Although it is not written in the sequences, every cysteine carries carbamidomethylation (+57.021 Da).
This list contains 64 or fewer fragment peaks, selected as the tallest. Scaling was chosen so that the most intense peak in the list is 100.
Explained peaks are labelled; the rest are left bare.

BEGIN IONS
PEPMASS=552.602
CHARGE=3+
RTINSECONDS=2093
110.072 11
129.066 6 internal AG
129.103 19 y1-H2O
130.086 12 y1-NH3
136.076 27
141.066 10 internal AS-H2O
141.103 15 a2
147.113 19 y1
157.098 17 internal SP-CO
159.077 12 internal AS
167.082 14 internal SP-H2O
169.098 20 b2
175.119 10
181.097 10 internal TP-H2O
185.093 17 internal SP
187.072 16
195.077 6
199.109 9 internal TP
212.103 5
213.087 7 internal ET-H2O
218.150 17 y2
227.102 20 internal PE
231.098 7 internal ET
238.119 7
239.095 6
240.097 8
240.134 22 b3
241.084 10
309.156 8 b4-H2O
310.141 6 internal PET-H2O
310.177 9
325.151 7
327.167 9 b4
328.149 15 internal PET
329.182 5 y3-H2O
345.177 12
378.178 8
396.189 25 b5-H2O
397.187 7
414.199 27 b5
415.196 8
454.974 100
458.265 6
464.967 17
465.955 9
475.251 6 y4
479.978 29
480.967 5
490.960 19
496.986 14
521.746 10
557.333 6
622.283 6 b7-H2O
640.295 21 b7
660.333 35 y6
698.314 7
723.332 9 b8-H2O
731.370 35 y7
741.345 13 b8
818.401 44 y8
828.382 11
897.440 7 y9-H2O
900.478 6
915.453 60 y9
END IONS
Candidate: PAASSPETPSAGQQEAK
Match probability: 99%
Close rivals: -
Elemental formula: C68H110N20O28
Protein match: Inner centromere protein (INCENP, Q9NQS7)
Location: 417-433
Species: Homo sapiens
Neutral mass: 1654.784 Da
Order not fixed by the main ion series: P1-A2, P6-E7, G12-Q13, Q14-E15

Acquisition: The biological material was derived from Homo sapiens. Conditions of this sample: strain: HEK293T; material: cells; method: Q Exactive, data-dependent MS/MS. Digestion was done with trypsin. The experiment used HCD for fragmentation.